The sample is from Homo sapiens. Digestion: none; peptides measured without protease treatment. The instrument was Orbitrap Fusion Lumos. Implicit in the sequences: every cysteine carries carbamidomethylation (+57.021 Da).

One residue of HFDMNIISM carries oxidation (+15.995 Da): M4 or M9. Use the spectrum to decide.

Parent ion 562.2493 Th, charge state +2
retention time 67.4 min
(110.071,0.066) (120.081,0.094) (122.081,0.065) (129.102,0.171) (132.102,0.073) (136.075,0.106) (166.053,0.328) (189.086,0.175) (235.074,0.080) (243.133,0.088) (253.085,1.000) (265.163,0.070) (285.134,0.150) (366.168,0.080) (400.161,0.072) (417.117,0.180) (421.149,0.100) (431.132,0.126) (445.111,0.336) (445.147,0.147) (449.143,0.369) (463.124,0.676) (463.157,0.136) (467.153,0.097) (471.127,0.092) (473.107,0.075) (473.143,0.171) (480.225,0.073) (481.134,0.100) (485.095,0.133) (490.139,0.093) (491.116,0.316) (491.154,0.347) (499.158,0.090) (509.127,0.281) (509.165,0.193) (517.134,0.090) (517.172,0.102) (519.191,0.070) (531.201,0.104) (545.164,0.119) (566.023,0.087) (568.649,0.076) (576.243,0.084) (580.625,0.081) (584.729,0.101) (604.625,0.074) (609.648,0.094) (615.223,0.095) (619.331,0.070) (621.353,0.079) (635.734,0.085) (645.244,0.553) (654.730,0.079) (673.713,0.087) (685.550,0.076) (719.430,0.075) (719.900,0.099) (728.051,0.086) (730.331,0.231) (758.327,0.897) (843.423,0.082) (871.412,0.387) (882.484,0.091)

A modification at M9 accounts for y2 at 253.085, b5 at 645.244 and b6 at 758.327, whereas one at M4 does not. M9 is the modified position, so the peptide reads HFDMNIISM[Oxidation].

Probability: 99%
Marked peaks:
- y1 +M[Oxidation], 166.053
- y2 +S, 253.085
- y3 +I, 366.168
- b2 +HF, 285.134
- b3 +D, 400.161
- b4 +M, 531.201
- b5 +N, 645.244
- b6 +I, 758.327
- b7 +I, 871.412
- y2-CH4SO, 189.086
- y2-H2O, 235.074
- a6, 730.331
- H immonium, 110.071
- F immonium, 120.081